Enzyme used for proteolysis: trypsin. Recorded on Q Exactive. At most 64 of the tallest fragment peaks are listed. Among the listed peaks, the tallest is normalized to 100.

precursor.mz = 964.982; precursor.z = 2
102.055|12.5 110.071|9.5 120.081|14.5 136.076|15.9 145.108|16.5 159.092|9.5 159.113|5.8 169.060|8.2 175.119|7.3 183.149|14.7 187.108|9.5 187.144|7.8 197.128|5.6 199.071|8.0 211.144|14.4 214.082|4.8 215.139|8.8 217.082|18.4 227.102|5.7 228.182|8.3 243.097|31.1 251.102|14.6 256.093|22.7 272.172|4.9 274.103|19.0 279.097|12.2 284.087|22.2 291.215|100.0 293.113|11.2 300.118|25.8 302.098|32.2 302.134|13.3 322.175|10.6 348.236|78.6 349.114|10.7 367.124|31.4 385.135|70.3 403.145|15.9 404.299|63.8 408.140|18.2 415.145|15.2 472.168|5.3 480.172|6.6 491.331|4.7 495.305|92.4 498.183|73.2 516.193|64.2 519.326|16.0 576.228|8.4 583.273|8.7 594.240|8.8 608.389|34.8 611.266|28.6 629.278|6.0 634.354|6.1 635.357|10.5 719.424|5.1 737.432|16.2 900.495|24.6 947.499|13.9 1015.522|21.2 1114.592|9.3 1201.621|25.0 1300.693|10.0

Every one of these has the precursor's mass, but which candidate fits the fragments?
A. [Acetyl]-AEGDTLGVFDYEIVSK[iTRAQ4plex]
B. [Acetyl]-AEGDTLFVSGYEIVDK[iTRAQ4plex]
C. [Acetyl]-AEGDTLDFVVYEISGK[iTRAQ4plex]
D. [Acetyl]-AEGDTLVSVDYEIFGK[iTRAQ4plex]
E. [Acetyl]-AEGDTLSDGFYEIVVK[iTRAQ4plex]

D, [Acetyl]-AEGDTLVSVDYEIFGK[iTRAQ4plex]. For the b and y ions, the match counts are 7 for A, 7 for B, 8 for C, 15 for D and 7 for E.

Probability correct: 0.99
Fragment assignments: 291.215 [y1] | 495.305 [y3] | 348.236 [y2] | 498.183 [b5-H2O] | 516.193 [b5] | 608.389 [y4] | 302.098 [int EGD] | 243.097 [b2] | 611.266 [b6-H2O] | 300.118 [b3] | 1201.621 [y9] | 900.495 [y6] | 256.093 [int GDT-H2O] | 284.087 [int EGD-H2O] | 1015.522 [y7] | 274.103 [int GDT] | 217.082 [int DT] | 408.140 [int DYE] | 145.108 [whole tag] | 737.432 [y5] | 136.076 [imm. Y] | 403.145 [int EGDT] | 415.145 [b4] | 251.102 [int DY-CO] | 120.081 [imm. F] | 302.134 [int SVD] | 102.055 [imm. E] | 279.097 [int DY] | 293.113 [int YE] | 1300.693 [y10] | 187.108 [int VS] | 1114.592 [y8] | 215.139 [int TL] | 199.071 [int DT-H2O] | 187.144 [int TL-CO] | 629.278 [b6] | 159.113 [int VS-CO] | 197.128 [int TL-H2O] | 719.424 [y5-H2O]